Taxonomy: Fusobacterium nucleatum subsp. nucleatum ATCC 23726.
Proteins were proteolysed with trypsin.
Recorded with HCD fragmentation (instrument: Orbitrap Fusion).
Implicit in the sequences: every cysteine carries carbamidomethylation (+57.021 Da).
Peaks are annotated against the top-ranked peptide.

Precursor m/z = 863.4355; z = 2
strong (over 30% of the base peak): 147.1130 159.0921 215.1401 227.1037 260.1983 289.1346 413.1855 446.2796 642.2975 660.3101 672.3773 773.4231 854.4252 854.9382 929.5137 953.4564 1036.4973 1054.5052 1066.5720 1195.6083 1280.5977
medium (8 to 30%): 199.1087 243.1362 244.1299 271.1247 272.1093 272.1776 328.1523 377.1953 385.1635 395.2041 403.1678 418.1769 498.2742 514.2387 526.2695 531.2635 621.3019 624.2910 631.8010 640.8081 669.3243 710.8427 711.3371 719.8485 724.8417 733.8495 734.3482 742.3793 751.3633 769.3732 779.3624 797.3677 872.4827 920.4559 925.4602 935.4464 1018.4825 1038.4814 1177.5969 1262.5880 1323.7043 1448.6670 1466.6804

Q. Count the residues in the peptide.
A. Residue count: 14.

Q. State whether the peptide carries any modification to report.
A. No.

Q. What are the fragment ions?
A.
147.1130 → y1 +K
260.1983 → y2 +I
446.2796 → y3 +W
672.3773 → y5 +PE
773.4231 → y6 +T
872.4827 → y7 +V
929.5137 → y8 +G
1066.5720 → y9 +H
1195.6083 → y10 +E
1323.7043 → y11 +K
742.3793 → y12(2+) +C
243.1362 → b2 +EL
403.1678 → b3 +C
531.2635 → b4 +K
660.3101 → b5 +E
797.3677 → b6 +H
953.4564 → b8 +GV
1054.5052 → b9 +T
1280.5977 → b11 +PE
640.8081 → b11(2+)
1466.6804 → b12 +W
733.8495 → b12(2+)
1177.5969 → y10-H2O
514.2387 → b4-NH3
642.2975 → b5-H2O
779.3624 → b6-H2O
935.4464 → b8-H2O
1036.4973 → b9-H2O
1262.5880 → b11-H2O
631.8010 → b11-H2O(2+)
1448.6670 → b12-H2O
724.8417 → b12-H2O(2+)
215.1401 → a2
769.3732 → a6
925.4602 → a8
854.4252 → p-H2O(2+)
854.9382 → p-NH3(2+)
199.1087 → internal TP
227.1037 → internal PE
289.1346 → internal CK
328.1523 → internal TPE
377.1953 → internal KEH-H2O
395.2041 → internal KEH
413.1855 → internal PEW
418.1769 → internal CKE
526.2695 → internal PEWI
159.0921 → immonium W
734.3482 → b12(2+) 13C

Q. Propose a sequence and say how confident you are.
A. ELCKEHGVTPEWIK
Chance of being right: 0.99
Alternatives: none

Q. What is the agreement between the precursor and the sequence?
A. The calculated m/z equals 863.4351; accordingly, the error equals +0.5 ppm.

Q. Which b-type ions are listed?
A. b2, b3, b4, b5, b6, b8, b9, b11 and b12.

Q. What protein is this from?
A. Acetyl-CoA C-acetyltransferase (atoB, D5RE94), residues 330 to 343.